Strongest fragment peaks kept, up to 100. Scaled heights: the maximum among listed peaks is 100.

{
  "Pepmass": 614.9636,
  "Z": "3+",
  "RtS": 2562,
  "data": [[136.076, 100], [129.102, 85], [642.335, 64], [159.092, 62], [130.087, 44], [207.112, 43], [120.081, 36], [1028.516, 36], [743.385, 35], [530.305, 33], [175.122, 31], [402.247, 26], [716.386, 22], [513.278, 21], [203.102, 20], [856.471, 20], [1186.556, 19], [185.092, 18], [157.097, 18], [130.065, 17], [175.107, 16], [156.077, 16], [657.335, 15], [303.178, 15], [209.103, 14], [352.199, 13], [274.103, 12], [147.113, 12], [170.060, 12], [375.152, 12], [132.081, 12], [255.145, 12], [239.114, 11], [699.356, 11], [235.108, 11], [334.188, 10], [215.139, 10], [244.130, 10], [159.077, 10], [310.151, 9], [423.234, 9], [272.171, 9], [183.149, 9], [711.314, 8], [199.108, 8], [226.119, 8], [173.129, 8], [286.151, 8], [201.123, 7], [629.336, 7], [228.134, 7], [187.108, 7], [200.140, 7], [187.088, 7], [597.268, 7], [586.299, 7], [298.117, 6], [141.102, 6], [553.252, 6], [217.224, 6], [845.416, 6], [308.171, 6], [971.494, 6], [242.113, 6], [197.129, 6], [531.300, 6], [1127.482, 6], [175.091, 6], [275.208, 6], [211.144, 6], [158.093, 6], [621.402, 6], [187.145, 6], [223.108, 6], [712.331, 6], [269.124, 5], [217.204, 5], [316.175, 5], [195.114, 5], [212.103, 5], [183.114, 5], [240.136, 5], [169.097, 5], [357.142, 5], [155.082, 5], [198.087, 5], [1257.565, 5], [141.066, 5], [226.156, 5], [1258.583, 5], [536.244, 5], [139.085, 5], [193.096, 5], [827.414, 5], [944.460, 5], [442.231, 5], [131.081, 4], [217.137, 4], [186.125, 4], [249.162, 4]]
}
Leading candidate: AYLTHAPEDEWQVQR, 0.99
Formula: C82H119N23O26 | Monoisotopic mass: 1841.8697 Da | Observed mass: 1841.869 Da | Termini: one end was not made by the enzyme
Peak identities: Imm-Y (136.08), Imm-W (159.09), a2 (207.11), y4 (530.31), y1 (175.12), y3 (402.25), y5 (716.39), y4-NH3 (513.28), y9 (1186.56), b6 (657.34), y2 (303.18), internal-LTH (352.20), y5-NH3 (699.36), b2 (235.11), internal-LTH-H2O (334.19), internal-THA (310.15), internal-LTHA (423.23), y2-NH3 (286.15), b5 (586.30), y6 (845.42), y1-NH3 (158.09), b12-H2O²⁺ (712.33), y8-H2O²⁺ (536.24), y6-H2O (827.41)

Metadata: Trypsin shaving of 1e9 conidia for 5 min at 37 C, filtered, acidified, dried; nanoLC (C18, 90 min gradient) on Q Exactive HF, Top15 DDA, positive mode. Recorded for this sample: material: conidial surface peptides (trypsin shaving); medium: potato dextrose agar. Digestion: trypsin. For these measurements the instrument was Q Exactive HF.